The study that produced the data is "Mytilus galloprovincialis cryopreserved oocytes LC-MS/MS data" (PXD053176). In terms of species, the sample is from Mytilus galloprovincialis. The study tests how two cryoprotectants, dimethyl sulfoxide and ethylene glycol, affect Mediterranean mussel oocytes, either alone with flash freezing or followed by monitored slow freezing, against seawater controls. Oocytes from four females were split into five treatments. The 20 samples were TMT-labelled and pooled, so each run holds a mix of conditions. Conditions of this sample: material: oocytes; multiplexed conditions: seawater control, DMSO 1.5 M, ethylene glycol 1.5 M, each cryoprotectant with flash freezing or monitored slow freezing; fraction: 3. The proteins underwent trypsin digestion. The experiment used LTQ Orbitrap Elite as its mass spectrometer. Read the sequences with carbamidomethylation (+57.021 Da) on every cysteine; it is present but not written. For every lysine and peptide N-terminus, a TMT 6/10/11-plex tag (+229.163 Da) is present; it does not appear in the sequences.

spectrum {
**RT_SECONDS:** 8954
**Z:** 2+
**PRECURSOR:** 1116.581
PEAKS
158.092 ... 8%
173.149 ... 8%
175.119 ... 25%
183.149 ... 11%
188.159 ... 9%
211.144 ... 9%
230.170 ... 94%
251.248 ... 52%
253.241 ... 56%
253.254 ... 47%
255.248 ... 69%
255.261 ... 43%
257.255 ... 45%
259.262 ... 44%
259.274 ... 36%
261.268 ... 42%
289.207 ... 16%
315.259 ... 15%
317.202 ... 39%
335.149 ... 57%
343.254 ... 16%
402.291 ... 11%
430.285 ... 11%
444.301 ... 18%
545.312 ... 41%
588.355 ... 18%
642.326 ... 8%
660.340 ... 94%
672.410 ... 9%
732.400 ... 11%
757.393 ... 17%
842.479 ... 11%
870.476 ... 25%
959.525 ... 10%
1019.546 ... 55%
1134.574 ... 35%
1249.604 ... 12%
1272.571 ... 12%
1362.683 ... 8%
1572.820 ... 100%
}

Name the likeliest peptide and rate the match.
SLDDPIIDDSSLGGSSLVGR
Conf.: very high
Next best: none found

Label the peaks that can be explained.
158.092 y1-NH3, 175.119 y1, 183.149 PI-CO internal, 211.144 PI internal, 230.170 tag ion, 289.207 a1, 317.202 b1, 402.291 a2, 430.285 b2, 545.312 b3, 642.326 b4-H2O, 660.340 b4, 732.400 y8, 757.393 b5, 842.479 a6, 870.476 b6, 1019.546 y11, 1134.574 y12, 1249.604 y13, 1362.683 y14, 1572.820 y16

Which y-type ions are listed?
y1, y8, y11, y12, y13, y14 and y16.

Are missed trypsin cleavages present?
No, none.

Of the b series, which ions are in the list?
b1, b2, b3, b4, b5 and b6.

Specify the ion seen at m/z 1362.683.
Ion: y14. m/z: 1362.683. Corresponds to the last 14 residues (IDDSSLGGSSLVGR), charge 1+.